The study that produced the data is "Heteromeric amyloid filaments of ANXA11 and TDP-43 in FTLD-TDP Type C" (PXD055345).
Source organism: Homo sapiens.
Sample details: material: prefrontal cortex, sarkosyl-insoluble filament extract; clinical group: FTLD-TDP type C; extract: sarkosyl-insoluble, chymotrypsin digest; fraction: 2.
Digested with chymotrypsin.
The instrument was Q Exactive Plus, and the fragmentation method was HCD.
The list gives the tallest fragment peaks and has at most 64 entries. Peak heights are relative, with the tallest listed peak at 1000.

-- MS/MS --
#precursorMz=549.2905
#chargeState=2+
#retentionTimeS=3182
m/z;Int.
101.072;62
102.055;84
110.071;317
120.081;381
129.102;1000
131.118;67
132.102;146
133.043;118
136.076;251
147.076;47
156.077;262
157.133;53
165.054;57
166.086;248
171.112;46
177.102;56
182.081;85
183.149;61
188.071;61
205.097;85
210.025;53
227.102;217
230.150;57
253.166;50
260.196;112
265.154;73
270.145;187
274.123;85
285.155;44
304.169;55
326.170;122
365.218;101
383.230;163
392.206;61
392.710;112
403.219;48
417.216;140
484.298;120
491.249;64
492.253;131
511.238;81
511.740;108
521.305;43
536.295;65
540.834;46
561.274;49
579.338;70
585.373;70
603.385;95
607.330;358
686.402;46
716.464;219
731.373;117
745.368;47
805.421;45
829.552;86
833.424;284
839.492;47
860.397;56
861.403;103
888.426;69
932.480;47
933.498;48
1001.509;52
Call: ERHLAPEVF (confidence 95%)
Modified residues: none
Elemental formula: C50H76N14O14
Monoisotopic mass: 1096.5665 Da
Share of listed intensity explained: 29%
From protein: Actin-binding LIM protein 1 (ABLIM1, O14639)
Residues: 741-749
Taxon: Homo sapiens
Measured neutral mass: 1096.566 Da
Order not fixed by the main ion series: E1-L4, P6-E7
Fragment matches:
- F immonium, 120.081
- b5, 607.330
- H immonium, 110.071
- b7, 833.424
- y1, 166.086
- b7 2+, 417.216
- PEV internal, 326.170
- a1, 102.055
- y2, 265.154
- a5, 579.338
- b4, 536.295
- y4, 491.249
- b5 2+, 304.169